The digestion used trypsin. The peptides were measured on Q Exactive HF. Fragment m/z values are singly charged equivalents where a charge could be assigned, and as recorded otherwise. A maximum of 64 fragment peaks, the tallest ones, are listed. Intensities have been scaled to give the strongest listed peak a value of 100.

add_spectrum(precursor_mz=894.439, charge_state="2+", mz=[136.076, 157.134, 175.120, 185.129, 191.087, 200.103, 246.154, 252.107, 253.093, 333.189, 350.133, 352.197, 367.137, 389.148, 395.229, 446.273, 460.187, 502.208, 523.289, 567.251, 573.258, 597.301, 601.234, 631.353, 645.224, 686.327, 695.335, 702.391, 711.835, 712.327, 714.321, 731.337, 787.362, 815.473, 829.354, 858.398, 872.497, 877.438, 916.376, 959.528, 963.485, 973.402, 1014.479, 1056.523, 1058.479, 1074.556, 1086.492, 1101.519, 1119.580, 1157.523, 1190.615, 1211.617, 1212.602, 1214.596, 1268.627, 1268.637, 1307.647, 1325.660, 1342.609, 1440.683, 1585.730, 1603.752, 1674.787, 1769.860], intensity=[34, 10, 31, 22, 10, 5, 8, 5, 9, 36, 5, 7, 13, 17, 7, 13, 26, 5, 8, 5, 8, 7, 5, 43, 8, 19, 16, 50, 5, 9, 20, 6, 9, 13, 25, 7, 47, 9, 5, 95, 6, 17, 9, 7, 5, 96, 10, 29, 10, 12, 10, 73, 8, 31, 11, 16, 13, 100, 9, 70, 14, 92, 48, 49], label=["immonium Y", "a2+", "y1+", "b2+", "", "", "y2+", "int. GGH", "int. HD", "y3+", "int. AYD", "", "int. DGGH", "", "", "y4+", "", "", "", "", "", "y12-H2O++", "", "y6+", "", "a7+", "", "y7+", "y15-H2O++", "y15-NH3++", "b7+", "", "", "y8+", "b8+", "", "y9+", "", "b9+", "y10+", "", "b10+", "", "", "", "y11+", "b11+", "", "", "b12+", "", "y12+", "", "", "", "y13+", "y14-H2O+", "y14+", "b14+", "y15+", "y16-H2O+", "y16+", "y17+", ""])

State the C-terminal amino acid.
Arginine, symbol R.

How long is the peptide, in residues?
The peptide is 18 residues long.

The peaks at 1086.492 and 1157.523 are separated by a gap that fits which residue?
A residue mass of 71.037, that of alanine (A), matches the observed gap of 71.031.

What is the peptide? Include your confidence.
IAYDGGHDSGLAGQISAR
Estimated probability: 99%
Not ruled out: n/a

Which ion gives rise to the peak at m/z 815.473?
The identity of the m/z 815.473 peak is y8+: the last 8 residues (LAGQISAR), charge 1+.

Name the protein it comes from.
Decarboxylase NovR (novR1, A0ABY3YSG9), residues 41 to 58.

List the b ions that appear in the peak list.
b2, b7, b8, b9, b10, b11, b12 and b14.

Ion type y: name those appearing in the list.
y1, y2, y3, y4, y6, y7, y8, y9, y10, y11, y12, y13, y14, y15, y16 and y17.